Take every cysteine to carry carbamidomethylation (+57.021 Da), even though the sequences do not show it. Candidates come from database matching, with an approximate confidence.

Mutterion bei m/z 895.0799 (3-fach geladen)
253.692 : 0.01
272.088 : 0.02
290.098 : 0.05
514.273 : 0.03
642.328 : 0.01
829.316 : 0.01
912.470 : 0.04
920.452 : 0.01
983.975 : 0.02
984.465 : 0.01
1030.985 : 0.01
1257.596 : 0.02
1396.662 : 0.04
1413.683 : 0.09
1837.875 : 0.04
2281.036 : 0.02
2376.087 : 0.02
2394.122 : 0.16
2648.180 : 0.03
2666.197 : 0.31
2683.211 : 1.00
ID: SSDLCHEGIVGDRSEENRQPQNR (prob. 0.90)
Elemental formula: C105H171N39O42S
Monoisotopic mass: 2682.2165 Da
From protein: FERM domain-containing protein (NEMVEDRAFT_v1g247943, A7SXF9)
Observed mass: 2682.218 Da
Matched peaks: 272.088 (b3-H2O), 290.098 (b3), 514.273 (y4), 642.328 (y5), 829.316 (b7), 912.470 (y7), 983.975 (y17-NH3++), 1257.596 (y10), 1396.662 (y11-NH3), 1413.683 (y11), 1837.875 (y16-NH3), 2281.036 (y19), 2376.087 (y20-H2O), 2394.122 (y20), 2683.211 (prec)

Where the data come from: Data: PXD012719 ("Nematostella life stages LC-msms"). The sample derives from Nematostella vectensis. Digestion enzyme: trypsin. Spectra were acquired on Q Exactive. Fragment peaks have been charge-reduced to 1+ wherever their charge could be determined.